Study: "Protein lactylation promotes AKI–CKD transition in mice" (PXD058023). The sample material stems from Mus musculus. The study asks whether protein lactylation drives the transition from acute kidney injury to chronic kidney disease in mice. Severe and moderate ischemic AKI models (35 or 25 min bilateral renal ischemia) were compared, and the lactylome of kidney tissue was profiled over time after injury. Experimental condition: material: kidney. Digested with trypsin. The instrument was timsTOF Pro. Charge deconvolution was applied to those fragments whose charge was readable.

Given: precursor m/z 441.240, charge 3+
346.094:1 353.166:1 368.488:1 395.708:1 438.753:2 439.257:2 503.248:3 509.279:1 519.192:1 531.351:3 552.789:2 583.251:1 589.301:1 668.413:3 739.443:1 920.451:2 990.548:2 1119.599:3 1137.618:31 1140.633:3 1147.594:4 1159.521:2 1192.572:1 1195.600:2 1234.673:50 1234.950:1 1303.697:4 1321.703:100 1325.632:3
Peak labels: {"y(4)": 531.351, "y(5)": 668.413, "y(6)": 739.443, "y(7)^2": 438.753, "y(8)": 990.548, "y(9)": 1137.618, "y(10)": 1234.673, "b(5)": 583.251, "b(8)^2": 503.248, "b(9)^2": 552.789, "precursor": 1321.703}
Sequences that fit: {"SPFNHAHK[hydroxyisobutyryl]VAK": "90%"}
PTMs: hydroxyisobutyrylation on K8 | Molecular formula: C60H92N18O16 | Intensity explained: 85% | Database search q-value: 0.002 | Measured neutral mass: 1320.698 Da | Termini: one end was not made by the enzyme | Order not shown by the fragments: A10-K11